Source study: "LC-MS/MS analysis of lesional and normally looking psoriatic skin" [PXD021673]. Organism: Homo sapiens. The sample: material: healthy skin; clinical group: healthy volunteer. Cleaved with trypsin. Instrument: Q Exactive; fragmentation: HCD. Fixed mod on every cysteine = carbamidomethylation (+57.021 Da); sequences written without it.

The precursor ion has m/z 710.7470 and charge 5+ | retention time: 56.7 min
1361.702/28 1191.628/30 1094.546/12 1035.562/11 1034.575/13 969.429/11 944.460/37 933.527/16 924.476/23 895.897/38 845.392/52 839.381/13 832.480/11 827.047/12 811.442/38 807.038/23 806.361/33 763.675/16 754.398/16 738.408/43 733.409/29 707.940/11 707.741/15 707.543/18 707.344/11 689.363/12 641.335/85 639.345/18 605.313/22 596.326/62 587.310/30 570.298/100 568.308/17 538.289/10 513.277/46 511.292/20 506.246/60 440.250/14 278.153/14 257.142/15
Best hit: WERPFEVKDTEEEDFHVDQVTTVKVPMMK (0.99)
Mods: none | Formula: C158H241N39O50S2 | Share of listed intensity explained: 42% | Backbone bonds with an ion: 13 of 28 | Protein match: Alpha-1-antitrypsin (SERPINA1, P01009) | Residues: 218-246 | Organism: Homo sapiens
What each peak is: 278.153 = y2 +MK, 506.246 = y4 +PM, 605.313 = y5 +V, 733.409 = y6 +K, 832.480 = y7 +V, 933.527 = y8 +T, 1034.575 = y9 +T, 538.289 = y14(3+), 587.310 = y15(3+) +F, 845.392 = b6, 944.460 = b7 +V, 895.897 = b14(2+), 969.429 = b15(2+) +F, 763.675 = b18(3+) +HVD, 806.361 = b19(3+) +Q, 839.381 = b20(3+) +V, 707.344 = parent-NH3(5+), 707.543 = parent-NH3(5+) isotope, 707.741 = parent-NH3(5+) 2nd isotope, 707.940 = parent-NH3(5+) 3rd isotope